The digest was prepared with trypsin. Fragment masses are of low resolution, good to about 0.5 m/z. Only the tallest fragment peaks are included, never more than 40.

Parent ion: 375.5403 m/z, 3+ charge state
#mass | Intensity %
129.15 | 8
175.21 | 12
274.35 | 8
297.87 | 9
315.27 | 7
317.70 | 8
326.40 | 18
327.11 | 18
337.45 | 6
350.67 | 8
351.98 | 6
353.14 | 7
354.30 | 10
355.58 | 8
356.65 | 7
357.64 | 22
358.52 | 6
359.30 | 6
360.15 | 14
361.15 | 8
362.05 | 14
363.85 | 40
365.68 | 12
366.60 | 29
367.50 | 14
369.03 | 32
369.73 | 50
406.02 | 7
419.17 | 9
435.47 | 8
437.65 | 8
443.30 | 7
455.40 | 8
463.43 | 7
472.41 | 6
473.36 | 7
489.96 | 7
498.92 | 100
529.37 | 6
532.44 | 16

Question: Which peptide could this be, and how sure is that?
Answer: GASVHISSAAPK
Confidence: 99%

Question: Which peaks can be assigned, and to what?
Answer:
* 473.36 = y5
* 337.45 = y7 2+
* 498.92 = y10 2+
* 274.35 = b6-H2O 2+
* 317.70 = b7-H2O 2+
* 369.73 = precursor-H2O 3+

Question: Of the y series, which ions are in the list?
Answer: y5, y7 and y10.

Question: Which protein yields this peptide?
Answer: TAR DNA-binding protein 43 (CGI_10019609, K1PHE2), residues 265 to 276.

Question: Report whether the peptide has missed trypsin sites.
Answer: None were missed.

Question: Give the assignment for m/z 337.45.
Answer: The annotation at m/z 337.45 is y7 2+, which stands for the last 7 residues (ISSAAPK), charge 2+.